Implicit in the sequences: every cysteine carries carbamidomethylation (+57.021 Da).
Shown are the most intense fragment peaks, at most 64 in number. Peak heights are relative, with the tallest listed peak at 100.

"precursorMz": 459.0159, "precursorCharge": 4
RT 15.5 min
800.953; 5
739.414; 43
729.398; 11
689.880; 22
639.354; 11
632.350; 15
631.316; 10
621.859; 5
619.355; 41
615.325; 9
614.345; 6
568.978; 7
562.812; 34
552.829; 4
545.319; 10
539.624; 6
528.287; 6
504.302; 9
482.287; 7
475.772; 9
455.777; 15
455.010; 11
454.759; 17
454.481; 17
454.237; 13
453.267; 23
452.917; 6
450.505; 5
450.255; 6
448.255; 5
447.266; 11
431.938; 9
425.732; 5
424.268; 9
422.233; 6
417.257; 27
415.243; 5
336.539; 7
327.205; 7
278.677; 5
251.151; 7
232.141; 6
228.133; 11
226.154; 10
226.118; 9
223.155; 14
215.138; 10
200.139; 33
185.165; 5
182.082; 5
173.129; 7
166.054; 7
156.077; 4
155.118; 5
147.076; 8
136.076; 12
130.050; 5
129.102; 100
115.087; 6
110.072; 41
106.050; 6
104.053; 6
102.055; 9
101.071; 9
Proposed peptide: KNIVTPRTPPPSQGKGR (confident)
Modifications: none; Chemical formula: C79H137N27O23; Theoretical neutral mass: 1832.0381 Da; Cleavages seen: 12 of 16; Protein: Myelin basic protein (MBP, P02686); Protein's organism: Homo sapiens; Cleavage: one end was not made by the enzyme; Order not fixed by the main ion series: N2-I3, R7-T8, G14-K15, G16-R17
Annotation:
mz,ion
232.141,y_2
417.257,y_4
545.319,y_5
632.350,y_6
729.398,y_7
639.354,y_12^2
689.880,y_13^2
739.414,y_14^2
568.978,y_16^3
278.677,b_5^2
327.205,b_6^2
455.777,b_8^2
504.302,b_9^2
336.539,b_9^3
552.829,b_10^2
528.287,y_5-17
614.345,y_6-18
615.325,y_6-17
226.118,b_2-17
447.266,b_8-17^2
454.759,p-17^4
101.071,imm Q
455.010,p-17^4 13C

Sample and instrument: The sample was obtained from Homo sapiens. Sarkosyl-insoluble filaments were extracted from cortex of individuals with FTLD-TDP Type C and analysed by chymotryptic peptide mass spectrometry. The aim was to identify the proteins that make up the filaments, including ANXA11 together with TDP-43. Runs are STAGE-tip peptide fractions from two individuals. Experimental condition: material: prefrontal cortex, sarkosyl-insoluble filament extract; clinical group: FTLD-TDP type C; extract: sarkosyl-insoluble, chymotrypsin digest; fraction: 2. The sample was digested using chymotrypsin. The instrument in this experiment was Q Exactive Plus; ions were fragmented by HCD.